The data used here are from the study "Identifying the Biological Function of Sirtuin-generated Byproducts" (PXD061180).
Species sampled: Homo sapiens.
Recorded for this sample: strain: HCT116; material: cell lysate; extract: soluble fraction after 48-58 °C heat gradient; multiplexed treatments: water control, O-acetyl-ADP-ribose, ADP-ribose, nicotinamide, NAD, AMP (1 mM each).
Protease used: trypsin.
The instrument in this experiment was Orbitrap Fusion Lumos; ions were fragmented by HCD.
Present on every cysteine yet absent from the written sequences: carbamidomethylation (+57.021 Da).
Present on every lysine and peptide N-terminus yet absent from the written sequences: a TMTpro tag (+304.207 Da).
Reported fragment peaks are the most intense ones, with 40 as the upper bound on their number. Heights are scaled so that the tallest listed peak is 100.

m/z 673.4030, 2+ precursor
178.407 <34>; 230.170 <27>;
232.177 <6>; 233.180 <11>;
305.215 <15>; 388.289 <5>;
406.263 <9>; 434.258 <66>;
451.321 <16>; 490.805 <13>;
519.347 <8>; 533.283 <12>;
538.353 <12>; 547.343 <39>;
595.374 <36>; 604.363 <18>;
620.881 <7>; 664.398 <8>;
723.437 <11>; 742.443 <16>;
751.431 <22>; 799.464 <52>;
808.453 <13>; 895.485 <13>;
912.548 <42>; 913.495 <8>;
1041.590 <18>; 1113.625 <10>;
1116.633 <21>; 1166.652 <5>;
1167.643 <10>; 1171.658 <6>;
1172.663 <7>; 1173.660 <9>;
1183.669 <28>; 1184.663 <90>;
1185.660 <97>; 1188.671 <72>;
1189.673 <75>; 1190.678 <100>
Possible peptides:
1. EIGFGSK (0.99)
Modifications: only the fixed ones | Molecular formula: C49[13C]14H102N10[15N]4O17 | Calculated mass: 1344.7898 Da | Matched intensity: 37% | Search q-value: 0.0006 | Specificity: one end was not made by the enzyme | Stretches of unproven order: none
Peak assignments:
mz,ion
305.215,cleaved tag
406.263,a1
434.258,b1
451.321,y1
519.347,a2
538.353,y2
547.343,b2
595.374,y3
604.363,b3
664.398,parent-H2O(2+)
723.437,a4
742.443,y4
751.431,b4
799.464,y5
808.453,b5
895.485,b6
912.548,y6